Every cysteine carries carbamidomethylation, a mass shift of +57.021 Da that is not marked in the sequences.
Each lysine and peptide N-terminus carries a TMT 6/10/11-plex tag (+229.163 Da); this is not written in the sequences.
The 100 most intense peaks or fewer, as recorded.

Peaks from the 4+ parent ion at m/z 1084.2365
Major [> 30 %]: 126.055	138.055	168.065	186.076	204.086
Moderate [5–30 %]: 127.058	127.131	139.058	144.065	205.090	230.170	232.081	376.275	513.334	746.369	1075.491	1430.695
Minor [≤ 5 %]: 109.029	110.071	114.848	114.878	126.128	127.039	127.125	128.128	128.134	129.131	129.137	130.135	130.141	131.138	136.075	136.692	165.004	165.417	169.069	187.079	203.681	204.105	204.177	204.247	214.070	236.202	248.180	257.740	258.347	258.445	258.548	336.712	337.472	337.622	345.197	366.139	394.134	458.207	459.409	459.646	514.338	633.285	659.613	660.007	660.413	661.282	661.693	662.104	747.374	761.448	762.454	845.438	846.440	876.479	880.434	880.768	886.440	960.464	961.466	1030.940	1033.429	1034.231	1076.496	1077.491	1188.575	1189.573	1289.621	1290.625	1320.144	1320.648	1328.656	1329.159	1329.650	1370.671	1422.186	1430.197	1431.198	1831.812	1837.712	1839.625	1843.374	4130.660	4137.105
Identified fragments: no ion series assigned
Shortlist: not identified

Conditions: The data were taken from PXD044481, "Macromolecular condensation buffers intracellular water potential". Organism: Mus musculus. Sample details: material: primary lung fibroblasts; tmt channels: control, hypoosmotic, hyperosmotic, low temperature, high temperature (duplicates) mixed in one run. Peptides were produced with trypsin as the protease. Which instrument and fragmentation? Q Exactive and HCD.